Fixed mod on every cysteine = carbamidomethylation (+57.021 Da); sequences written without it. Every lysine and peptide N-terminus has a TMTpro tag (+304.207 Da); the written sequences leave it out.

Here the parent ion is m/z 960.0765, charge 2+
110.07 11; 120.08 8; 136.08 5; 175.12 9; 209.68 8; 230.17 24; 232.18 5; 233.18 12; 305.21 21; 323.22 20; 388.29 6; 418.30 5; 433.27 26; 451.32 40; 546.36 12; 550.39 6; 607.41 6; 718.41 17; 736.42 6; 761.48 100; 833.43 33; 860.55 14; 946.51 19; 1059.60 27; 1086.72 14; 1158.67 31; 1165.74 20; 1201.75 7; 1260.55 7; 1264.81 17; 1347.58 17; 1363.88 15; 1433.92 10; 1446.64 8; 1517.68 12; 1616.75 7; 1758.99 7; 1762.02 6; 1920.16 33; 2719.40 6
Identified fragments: 451.32 -> y1 +K; 550.39 -> y2 +V; 607.41 -> y3 +G; 761.48 -> y5 +PG; 860.55 -> y6 +V; 1086.72 -> y8 +LI; 1201.75 -> y9 +N(deam); 433.27 -> b1 +Q; 546.36 -> b2 +I; 718.41 -> b4 +GD; 833.43 -> b5 +N(deam); 946.51 -> b6 +L; 1059.60 -> b7 +I; 1158.67 -> b8 +V; 305.21 -> cleaved tag
Shortlist: {"QIGDN(deam)LIVPGGVK": "high"}
Elemental formula: C74[13C]14H149N17[15N]4O25; Theoretical neutral mass: 1918.1385 Da; Mass error: -0.0 ppm; Backbone bonds with an ion: 10 of 12; Protein: Dihydropyrimidinase-related protein 3 isoform X1 (DPYSL3, A0A9F2R2J3); Protein positions: 45-57; Protein's organism: Python bivittatus; Order taken from the database: G3-D4, P9-G10

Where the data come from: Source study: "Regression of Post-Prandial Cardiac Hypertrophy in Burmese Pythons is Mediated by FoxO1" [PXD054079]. The biological source of the sample is Python bivittatus. The sample: material: heart ventricle tissue; mixed: pooled feeding timepoints (TMT multiplex). Digestion enzyme: trypsin. The experiment used Q Exactive HF-X as its mass spectrometer. Multiply charged fragments may be listed at their singly charged m/z, since the data were charge-deconvoluted.